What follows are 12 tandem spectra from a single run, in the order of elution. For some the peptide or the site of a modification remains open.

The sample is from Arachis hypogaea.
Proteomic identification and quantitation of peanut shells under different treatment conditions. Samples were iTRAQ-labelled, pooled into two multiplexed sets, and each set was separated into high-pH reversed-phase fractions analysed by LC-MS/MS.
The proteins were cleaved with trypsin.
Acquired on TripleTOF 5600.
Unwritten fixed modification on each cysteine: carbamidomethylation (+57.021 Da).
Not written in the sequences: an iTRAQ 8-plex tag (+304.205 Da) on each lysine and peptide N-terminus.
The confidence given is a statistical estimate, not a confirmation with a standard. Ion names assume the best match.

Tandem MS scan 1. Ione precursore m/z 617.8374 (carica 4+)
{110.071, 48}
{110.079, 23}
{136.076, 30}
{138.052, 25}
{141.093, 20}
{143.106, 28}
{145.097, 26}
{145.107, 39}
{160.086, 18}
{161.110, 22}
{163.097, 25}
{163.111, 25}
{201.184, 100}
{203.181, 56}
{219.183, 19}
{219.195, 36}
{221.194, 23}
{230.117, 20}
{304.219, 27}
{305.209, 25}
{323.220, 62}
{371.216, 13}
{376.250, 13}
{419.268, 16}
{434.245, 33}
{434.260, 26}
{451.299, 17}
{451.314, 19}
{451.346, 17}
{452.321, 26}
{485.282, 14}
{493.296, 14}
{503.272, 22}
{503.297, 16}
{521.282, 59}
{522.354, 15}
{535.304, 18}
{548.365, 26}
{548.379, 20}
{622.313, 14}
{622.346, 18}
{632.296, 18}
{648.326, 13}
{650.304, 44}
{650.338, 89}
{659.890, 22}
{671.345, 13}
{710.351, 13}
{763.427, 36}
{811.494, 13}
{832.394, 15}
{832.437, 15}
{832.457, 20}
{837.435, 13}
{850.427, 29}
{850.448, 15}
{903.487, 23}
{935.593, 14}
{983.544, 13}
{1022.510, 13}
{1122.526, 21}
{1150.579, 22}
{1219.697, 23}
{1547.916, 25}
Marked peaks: no assignments
Rank 1: no confident match
Measured neutral mass: 2467.320 Da

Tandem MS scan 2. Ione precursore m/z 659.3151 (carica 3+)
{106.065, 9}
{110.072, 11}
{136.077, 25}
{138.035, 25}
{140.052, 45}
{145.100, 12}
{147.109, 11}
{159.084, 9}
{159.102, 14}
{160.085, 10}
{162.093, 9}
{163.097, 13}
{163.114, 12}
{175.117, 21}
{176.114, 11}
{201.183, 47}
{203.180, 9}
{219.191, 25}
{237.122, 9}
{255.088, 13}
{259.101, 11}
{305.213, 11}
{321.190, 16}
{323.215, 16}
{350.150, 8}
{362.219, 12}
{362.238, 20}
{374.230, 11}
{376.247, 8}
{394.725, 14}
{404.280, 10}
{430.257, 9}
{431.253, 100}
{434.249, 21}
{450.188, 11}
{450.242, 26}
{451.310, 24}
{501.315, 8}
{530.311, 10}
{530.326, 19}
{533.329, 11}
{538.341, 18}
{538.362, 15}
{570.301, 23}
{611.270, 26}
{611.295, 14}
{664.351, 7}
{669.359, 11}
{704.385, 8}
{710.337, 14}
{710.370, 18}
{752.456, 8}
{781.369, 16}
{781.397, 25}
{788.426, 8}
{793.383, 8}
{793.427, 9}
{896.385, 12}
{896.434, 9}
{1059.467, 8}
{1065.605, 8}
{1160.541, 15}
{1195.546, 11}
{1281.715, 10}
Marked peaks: no assignments
Rank 1: not identified
Measured neutral mass: 1974.923 Da

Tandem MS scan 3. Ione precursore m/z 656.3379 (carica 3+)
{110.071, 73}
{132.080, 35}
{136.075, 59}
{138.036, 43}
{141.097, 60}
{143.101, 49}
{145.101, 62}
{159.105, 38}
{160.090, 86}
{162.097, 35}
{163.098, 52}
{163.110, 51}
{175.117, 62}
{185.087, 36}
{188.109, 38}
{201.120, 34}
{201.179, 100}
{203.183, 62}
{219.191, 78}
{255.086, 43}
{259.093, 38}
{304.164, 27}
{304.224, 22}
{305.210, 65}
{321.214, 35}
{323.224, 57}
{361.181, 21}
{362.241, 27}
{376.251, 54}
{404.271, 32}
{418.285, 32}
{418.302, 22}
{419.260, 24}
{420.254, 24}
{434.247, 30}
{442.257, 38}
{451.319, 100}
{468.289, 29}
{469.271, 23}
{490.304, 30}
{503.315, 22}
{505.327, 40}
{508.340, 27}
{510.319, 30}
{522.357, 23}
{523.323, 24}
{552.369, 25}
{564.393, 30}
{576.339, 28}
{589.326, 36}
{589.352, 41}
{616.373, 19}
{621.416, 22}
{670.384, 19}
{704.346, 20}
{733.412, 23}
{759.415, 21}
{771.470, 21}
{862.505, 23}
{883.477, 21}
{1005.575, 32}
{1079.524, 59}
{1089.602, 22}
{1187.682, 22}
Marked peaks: y1 +R 175.117; y2 +E 304.164; y3 +G 361.181; y6 2+ +KSG 469.271; b1 +G 362.241; b2 +G 419.260
Rank 1: GGFSTM[+15.9949]EKSGGER, probability 0.45
Measured neutral mass: 1965.992 Da

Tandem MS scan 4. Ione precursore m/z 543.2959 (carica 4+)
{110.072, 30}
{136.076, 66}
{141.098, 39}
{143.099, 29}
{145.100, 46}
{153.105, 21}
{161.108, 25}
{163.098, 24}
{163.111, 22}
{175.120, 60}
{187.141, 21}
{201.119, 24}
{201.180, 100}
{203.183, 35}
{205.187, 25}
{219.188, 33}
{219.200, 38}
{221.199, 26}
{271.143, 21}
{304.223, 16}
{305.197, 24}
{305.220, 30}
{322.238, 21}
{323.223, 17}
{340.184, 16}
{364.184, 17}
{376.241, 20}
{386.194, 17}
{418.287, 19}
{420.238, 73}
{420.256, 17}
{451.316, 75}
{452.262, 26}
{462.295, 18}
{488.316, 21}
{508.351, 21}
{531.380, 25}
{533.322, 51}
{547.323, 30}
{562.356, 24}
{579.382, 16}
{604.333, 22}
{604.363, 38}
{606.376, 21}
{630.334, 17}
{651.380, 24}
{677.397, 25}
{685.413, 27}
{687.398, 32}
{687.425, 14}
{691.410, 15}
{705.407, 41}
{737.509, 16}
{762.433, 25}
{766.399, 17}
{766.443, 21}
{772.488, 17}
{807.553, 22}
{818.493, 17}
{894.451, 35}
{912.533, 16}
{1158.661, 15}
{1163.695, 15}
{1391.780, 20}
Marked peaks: no assignments
Rank 1: unidentified
Measured neutral mass: 2169.154 Da

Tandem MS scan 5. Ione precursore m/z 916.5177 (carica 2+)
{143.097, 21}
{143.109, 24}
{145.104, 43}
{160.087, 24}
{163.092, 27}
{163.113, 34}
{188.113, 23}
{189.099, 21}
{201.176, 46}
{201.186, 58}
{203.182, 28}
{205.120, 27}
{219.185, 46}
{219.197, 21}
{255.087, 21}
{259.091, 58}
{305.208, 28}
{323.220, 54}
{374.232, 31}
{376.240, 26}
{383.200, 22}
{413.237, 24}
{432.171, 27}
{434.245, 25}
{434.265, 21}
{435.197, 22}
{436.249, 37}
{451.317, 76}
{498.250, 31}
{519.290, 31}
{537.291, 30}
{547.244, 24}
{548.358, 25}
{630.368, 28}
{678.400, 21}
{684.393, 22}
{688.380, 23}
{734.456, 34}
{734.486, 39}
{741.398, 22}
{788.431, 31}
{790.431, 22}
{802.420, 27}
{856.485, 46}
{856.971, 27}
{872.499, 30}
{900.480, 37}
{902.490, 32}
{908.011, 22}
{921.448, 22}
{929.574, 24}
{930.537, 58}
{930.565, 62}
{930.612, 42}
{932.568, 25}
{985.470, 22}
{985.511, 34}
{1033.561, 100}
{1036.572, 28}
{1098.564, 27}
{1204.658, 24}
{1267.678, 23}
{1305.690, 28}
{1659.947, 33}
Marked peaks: y1 +K 451.317; y4 +PSV 734.456; b1 +M 436.249; b2 +T 537.291; b6 985.511; b7 +I 1098.564; b2-H2O 519.290; precursor-NH3 2+ 908.011; whole tag 305.208
Rank 1: MTFTAEIPSVK, probability 0.60
Measured neutral mass: 1831.021 Da

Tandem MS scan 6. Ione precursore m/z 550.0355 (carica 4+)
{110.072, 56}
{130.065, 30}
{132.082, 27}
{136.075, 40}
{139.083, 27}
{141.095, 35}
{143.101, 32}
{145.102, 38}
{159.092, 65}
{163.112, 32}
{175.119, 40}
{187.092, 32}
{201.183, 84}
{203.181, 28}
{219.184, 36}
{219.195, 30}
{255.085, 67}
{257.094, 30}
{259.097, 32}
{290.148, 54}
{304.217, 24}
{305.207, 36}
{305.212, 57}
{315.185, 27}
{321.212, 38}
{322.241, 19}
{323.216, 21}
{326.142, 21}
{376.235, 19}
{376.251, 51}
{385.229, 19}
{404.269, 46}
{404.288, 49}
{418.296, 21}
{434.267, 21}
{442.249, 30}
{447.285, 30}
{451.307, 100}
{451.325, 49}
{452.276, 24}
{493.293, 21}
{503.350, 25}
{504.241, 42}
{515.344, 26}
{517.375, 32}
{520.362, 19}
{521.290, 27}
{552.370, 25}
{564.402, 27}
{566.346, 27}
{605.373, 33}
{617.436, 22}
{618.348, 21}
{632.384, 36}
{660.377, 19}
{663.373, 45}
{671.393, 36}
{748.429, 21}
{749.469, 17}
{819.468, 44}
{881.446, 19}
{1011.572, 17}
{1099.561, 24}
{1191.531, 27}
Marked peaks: no assignments
Rank 1: no reliable match
Measured neutral mass: 2196.113 Da

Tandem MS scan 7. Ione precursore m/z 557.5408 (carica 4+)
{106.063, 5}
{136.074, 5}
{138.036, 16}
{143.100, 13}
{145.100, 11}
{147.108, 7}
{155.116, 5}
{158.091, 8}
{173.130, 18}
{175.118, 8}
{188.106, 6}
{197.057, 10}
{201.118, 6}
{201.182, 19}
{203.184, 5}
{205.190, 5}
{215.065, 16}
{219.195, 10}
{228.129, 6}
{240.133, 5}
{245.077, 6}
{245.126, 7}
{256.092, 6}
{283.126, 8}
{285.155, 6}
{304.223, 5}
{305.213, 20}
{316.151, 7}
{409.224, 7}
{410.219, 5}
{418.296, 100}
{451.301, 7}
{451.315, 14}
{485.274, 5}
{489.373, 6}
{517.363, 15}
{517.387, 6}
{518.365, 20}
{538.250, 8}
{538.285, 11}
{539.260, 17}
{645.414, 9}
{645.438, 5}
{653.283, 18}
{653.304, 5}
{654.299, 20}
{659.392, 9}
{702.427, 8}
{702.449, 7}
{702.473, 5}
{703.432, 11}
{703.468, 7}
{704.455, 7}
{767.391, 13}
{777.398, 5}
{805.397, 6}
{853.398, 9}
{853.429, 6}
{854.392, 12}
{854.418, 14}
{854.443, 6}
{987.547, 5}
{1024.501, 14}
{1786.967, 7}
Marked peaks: no assignments
Rank 1: no reliable match
Measured neutral mass: 2226.134 Da

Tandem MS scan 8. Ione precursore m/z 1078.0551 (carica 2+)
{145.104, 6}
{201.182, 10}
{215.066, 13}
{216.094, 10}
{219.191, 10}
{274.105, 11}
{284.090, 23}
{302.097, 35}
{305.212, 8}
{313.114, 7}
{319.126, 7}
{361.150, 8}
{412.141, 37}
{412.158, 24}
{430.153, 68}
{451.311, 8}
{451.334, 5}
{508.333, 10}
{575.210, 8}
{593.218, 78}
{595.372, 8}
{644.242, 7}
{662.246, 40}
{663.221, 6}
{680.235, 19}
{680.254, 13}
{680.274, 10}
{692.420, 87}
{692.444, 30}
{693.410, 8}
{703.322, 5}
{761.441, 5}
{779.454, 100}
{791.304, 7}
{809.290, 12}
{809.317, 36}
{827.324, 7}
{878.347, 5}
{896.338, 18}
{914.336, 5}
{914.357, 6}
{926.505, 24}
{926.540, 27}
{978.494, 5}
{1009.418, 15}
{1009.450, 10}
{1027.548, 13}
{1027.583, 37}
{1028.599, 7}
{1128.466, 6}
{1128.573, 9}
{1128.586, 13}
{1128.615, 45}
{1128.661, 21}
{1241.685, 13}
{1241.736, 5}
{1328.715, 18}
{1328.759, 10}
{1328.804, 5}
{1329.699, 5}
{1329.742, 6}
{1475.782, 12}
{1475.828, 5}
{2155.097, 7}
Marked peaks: y1 +K 451.311; y2 +G 508.333; y3 +S 595.372; y7 1128.615; y8 +L 1241.685; b6 1027.548; whole tag 305.212
Rank 1: MVESYLCLM[+15.9949]LSGK, probability 0.30
Measured neutral mass: 2154.096 Da

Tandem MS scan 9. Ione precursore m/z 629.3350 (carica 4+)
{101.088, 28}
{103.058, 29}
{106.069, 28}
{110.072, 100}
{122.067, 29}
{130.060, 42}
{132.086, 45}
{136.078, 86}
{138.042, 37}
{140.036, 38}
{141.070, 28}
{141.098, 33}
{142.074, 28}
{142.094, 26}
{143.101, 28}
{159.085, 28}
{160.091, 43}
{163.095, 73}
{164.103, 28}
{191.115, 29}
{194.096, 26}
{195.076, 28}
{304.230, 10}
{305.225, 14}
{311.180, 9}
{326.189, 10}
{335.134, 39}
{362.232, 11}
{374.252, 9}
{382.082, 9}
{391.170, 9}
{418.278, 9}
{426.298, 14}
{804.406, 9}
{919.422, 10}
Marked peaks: no assignments
Rank 1: no reliable match
Measured neutral mass: 2513.311 Da

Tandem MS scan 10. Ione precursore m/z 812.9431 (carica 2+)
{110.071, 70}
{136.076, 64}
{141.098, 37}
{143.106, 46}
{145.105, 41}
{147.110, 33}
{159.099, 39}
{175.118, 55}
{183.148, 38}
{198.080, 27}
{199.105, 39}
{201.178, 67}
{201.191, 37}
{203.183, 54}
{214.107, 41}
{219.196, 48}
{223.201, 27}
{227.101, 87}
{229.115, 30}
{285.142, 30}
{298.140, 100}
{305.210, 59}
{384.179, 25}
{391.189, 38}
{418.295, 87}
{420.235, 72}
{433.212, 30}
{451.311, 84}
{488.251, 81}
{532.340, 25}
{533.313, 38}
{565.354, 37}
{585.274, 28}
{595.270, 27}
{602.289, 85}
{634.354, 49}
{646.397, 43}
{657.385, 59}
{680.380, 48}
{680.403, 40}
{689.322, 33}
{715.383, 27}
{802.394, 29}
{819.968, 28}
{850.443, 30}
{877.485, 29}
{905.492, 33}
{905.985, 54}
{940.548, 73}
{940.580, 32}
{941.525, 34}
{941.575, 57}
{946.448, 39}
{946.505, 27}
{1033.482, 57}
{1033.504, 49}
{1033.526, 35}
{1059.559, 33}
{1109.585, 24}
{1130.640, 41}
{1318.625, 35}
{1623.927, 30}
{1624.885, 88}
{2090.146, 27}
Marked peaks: no assignments
Rank 1: no reliable match
Measured neutral mass: 1623.872 Da

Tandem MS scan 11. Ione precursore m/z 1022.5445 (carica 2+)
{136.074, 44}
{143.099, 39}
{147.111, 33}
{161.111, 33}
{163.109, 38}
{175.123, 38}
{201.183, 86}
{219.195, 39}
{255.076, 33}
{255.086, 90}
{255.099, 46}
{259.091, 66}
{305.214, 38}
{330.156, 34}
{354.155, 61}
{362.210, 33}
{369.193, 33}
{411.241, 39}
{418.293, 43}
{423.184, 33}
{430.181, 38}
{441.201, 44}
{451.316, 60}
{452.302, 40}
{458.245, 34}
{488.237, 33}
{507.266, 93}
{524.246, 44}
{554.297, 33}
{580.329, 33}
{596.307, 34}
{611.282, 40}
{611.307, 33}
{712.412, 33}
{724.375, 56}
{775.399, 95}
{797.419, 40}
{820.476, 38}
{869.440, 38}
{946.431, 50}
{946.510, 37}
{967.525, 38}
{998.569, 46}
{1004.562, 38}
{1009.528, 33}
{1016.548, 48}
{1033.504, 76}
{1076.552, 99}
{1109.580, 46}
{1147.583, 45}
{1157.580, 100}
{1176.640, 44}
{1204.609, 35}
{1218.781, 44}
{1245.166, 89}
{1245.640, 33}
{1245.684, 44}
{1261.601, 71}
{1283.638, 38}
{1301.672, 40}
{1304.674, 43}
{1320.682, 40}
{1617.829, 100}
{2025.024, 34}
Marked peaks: y1 +K 451.316; y4 +SSS 712.412; b3 +SST 580.329; b6 +TTS 869.440; y9-H2O 1157.580; whole tag 305.214
Rank 1: SSTTTSTSSSTSSSK, probability 0.60
Measured neutral mass: 2043.074 Da

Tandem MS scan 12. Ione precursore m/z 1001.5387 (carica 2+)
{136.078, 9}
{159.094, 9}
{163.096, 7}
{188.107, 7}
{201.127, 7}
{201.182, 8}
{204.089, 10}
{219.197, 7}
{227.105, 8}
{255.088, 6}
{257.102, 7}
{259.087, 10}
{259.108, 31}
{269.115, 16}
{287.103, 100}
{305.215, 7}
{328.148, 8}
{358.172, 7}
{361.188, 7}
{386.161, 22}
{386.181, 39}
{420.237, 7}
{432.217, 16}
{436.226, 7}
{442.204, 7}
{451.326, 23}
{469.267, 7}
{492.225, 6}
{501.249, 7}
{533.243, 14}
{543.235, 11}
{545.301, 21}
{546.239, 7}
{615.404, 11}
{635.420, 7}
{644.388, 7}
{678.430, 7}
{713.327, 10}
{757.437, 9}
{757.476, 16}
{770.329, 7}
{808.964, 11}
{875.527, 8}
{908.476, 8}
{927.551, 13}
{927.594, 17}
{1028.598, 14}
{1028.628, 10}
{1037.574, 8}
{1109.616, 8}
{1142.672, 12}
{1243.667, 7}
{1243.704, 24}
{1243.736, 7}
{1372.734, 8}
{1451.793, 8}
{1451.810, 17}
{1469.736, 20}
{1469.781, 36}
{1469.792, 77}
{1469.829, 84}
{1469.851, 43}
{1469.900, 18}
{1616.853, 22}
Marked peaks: no assignments
Rank 1: not identified
Measured neutral mass: 2001.063 Da